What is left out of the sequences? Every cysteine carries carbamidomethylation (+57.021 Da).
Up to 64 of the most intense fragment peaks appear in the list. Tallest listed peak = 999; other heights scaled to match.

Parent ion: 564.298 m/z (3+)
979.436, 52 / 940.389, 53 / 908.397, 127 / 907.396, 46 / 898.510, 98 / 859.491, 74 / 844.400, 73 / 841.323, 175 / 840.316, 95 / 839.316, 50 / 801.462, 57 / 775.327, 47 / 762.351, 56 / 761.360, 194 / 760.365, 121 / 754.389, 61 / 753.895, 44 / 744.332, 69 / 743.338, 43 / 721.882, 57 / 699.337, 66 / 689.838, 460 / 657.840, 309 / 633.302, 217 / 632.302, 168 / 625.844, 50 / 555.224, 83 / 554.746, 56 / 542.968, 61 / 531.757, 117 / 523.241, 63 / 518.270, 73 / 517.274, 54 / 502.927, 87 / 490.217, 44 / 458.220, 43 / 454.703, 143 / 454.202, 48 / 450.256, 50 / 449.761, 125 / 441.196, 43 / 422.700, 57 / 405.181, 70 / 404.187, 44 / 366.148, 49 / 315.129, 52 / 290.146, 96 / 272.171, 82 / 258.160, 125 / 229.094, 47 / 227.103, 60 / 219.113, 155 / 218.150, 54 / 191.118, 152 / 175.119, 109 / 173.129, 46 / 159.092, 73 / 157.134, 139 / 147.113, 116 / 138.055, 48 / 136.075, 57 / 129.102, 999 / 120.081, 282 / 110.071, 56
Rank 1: ALKPEVDKLNM(+15.99)M(+15.99)AAK - 90%
Modified residues: oxidation on M11 and oxidation on M12
Formula: C72H127N19O23S2
Share of listed intensity explained: 38%
Backbone bonds with an ion: 4 of 14
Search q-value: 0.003
Order not fixed by the main ion series: A1-L2, P4-A13
Identified fragments:
y1-H2O 129.102
y1 147.113
a2 157.134
y2 218.150
y13 3+ 502.927
prec-CH4SO 3+ 542.968
y11-H2O 2+ 632.302
y6-CH4SO 633.302
y12-CH4SO 2+ 657.840
y12 2+ 689.838
y13 2+ 753.895

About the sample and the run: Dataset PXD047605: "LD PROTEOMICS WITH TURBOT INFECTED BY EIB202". Species sampled: Scophthalmus maximus. The sample: material: liver lipid droplets; time: 48 hours post-injection; treatment: PBS injection (control). Enzyme: trypsin. Fragmentation was carried out by HCD, with Q Exactive HF as the instrument.